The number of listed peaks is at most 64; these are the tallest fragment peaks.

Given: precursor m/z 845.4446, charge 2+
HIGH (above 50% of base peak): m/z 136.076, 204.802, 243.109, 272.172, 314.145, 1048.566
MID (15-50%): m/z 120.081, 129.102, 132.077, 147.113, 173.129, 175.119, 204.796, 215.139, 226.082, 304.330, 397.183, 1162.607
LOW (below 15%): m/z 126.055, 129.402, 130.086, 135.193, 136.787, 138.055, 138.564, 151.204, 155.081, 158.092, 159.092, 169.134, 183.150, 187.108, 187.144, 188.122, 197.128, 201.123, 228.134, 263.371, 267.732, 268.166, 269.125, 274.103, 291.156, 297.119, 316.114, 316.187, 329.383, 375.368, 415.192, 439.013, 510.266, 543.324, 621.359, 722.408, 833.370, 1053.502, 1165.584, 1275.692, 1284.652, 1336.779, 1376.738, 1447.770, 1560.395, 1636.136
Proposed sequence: NQATINPTQTLFDVK (prob. 0.99)
Calculated mass: 1688.8733 Da | Measured neutral mass: 1688.875 Da | Order taken from the database: N1-Q2, P7-Q9, L11-V14
Peak labels:
y1	147.113
y5	621.359
y6	722.408
y9	1048.566
y10	1162.607
y11	1275.692
y12	1376.738
y13	1447.770
b2	243.109
b3	314.145
b4	415.192
y1-H2O	129.102
y1-NH3	130.086
b2-NH3	226.082
b3-NH3	297.119
b4-H2O	397.183
b5-H2O	510.266
b11-NH3	1165.584
TI-CO internal	187.144
TI-H2O internal	197.128
TI internal	215.139
IN internal	228.134
immonium F	120.081

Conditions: Peptides were generated by digestion with trypsin. Run on Q Exactive.